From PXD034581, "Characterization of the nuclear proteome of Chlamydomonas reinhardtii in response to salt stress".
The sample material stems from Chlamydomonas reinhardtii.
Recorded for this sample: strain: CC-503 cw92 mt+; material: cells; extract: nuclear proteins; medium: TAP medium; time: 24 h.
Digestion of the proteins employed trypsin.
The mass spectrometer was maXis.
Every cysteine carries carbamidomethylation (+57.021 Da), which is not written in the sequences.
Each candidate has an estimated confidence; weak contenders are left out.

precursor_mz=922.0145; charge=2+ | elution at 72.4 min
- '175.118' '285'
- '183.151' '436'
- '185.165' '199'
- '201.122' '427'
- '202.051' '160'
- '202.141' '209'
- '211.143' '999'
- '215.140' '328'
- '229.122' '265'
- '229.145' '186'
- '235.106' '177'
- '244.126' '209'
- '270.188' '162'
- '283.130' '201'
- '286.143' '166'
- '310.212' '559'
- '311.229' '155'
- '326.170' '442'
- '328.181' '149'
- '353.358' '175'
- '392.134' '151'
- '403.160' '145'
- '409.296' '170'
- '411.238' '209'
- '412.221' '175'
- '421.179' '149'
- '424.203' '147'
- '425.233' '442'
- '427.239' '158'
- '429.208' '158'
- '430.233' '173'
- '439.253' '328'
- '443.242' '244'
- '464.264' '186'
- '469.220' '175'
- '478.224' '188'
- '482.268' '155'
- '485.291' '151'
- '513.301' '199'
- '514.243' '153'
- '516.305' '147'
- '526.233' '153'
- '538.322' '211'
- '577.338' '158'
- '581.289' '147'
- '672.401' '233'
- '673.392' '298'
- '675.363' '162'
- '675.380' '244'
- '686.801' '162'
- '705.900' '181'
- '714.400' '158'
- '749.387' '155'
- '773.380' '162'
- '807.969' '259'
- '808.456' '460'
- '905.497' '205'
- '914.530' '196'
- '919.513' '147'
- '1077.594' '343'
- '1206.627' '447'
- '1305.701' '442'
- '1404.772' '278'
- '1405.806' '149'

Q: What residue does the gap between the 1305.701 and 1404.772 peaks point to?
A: Subtraction gives 99.071, which matches the residue mass of valine (V) (99.068).

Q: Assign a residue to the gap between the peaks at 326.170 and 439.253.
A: Gap 113.083: leucine or isoleucine (L/I), residue mass 113.084.

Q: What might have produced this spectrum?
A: DLPIVVEYQIGELGAVK, 99%

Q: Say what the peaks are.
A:
a2 201.122
b2 229.122
internal PIV 310.212
b3 326.170
b4 439.253
b5 538.322
y7 673.392
y15++ 807.969
y9 914.530
y10 1077.594
y11 1206.627
y12 1305.701
y13 1404.772

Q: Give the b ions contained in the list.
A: b2, b3, b4 and b5.

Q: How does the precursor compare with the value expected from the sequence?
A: That is an error of +0.3 ppm, since the calculated m/z is 922.0142.

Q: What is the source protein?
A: DNA sliding clamp PCNA (CHLRE_12g515850v5, A8JHX0), residues 232 to 248.

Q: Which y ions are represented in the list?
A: y7, y9, y10, y11, y12, y13 and y15.